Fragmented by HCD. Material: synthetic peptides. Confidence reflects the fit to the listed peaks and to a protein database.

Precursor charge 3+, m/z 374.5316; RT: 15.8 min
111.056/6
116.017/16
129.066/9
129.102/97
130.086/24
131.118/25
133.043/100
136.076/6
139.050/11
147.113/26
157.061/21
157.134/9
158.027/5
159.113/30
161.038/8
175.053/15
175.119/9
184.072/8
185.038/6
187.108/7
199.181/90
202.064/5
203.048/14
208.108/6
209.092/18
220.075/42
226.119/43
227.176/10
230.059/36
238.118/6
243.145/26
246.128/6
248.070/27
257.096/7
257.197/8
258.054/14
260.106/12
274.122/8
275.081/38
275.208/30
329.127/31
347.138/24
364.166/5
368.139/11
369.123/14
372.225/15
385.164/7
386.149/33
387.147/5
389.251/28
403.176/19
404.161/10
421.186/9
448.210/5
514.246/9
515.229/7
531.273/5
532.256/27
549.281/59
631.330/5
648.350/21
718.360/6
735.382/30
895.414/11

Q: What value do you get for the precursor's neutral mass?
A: A neutral mass of 1120.573 Da follows from (m/z − 1.00728) × 3.

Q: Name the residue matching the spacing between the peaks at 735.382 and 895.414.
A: A difference of 160.032 is observed; it matches cysteine (C) with carbamidomethylation, residue mass 160.031.

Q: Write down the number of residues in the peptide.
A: Residues: 9.

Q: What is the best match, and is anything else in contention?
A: LIC[+57.0215]SVC[+57.0215]NKK (confidence 99%)

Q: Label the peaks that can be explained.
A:
| m/z | ion |
|---|---|
| 129.102 | y1-H2O+ |
| 130.086 | y1-NH3+ |
| 133.043 | Imm-C(cam) |
| 147.113 | y1+ |
| 199.181 | a2+ |
| 227.176 | b2+ |
| 257.197 | y2-H2O+ |
| 275.208 | y2+ |
| 329.127 | int(C[+57.0215]SV-H2O) |
| 347.138 | int(C[+57.0215]SV) |
| 372.225 | y3-NH3+ |
| 389.251 | y3+ |
| 403.176 | int(C[+57.0215]NK) |
| 448.210 | y7++ |
| 531.273 | y4-H2O+ |
| 532.256 | y4-NH3+ |
| 549.281 | y4+ |
| 631.330 | y5-NH3+ |
| 648.350 | y5+ |
| 718.360 | y6-NH3+ |
| 735.382 | y6+ |
| 895.414 | y7+ |

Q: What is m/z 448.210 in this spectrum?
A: For m/z 448.210, the assignment is y7++: the last 7 residues (CSVCNKK), charge 2+.

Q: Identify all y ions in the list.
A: y1, y2, y3, y4, y5, y6 and y7.